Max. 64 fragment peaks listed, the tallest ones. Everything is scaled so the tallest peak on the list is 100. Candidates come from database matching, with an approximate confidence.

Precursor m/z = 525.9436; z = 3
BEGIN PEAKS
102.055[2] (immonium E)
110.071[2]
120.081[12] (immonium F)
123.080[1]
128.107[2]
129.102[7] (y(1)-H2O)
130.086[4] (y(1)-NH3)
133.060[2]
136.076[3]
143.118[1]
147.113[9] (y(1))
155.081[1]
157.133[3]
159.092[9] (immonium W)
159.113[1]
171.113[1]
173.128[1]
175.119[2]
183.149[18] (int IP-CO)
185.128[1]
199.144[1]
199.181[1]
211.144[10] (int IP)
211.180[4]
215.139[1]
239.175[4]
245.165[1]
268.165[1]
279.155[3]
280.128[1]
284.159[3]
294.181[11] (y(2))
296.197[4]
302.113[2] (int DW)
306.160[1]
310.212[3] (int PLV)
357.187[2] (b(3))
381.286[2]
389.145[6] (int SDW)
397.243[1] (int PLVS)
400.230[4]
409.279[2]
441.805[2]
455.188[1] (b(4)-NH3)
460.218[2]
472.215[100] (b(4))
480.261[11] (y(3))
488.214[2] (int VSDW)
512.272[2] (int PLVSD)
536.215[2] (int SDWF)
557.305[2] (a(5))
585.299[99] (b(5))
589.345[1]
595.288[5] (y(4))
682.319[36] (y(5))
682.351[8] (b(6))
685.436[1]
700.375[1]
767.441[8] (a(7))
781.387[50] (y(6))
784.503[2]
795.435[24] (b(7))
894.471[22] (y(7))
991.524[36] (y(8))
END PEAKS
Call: RAEDIPLVSDWFK (confident)
Chemical formula: C73H110N18O21
Theoretical neutral mass: 1574.8093 Da
Precursor error: -0.2 ppm
Measured neutral mass: 1574.809 Da

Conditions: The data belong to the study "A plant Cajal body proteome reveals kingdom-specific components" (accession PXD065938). Organism: Nicotiana benthamiana. Proteins were proteolysed with trypsin. Fragment peaks have been charge-reduced to 1+ wherever their charge could be determined.